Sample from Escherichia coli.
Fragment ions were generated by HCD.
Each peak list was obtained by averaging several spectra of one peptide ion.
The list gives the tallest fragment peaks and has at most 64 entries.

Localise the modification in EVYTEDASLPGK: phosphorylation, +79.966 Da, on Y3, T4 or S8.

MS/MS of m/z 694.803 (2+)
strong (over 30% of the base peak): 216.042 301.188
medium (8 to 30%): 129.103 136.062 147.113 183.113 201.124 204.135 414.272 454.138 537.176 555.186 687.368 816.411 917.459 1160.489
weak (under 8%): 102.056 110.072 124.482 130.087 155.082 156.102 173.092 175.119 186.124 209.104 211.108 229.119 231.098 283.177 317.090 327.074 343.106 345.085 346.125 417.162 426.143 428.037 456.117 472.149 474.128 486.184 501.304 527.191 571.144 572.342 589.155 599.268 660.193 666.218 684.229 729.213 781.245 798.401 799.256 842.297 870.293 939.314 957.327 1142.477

The site is Y3: EVY[Phospho]TEDASLPGK. With the modification on Y3 there is a fit to b3+ at 472.149 and y9+ at 917.459; with it on T4 there is not. Y3 fits y7+ at 687.368, y8+ at 816.411 and y9+ at 917.459; the alternative, S8, fails to.

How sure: 0.99
Ions assigned: 301.188 = y3+; 216.042 = Imm-Y(ph); 201.124 = a2+; 454.138 = b3-H2O+; 204.135 = y2+; 147.113 = y1+; 129.103 = y1-H2O+; 687.368 = y7+; 917.459 = y9+; 1160.489 = y10+; 414.272 = y4+; 555.186 = b4-H2O+; 816.411 = y8+; 317.090 = int(Y[Phospho]T-CO); 572.342 = y6+; 345.085 = int(Y[Phospho]T); 501.304 = y5+; 799.256 = b6-H2O+; 283.177 = y3-H2O+; 229.119 = b2+; 327.074 = int(Y[Phospho]T-H2O); 130.087 = y1-NH3+; 589.155 = int(Y[Phospho]TED); 211.108 = b2-H2O+; 684.229 = b5-H2O+; 186.124 = y2-H2O+; 346.125 = int(TED); 102.056 = a1+; 472.149 = b3+; 798.401 = y8-H2O+; 155.082 = int(PG); 231.098 = int(TE); 957.327 = b8-H2O+; 343.106 = int(VY[Phospho]); 870.293 = b7-H2O+; 417.162 = int(TEDA); 474.128 = int(Y[Phospho]TE); 456.117 = int(Y[Phospho]TE-H2O); 1142.477 = y10-H2O+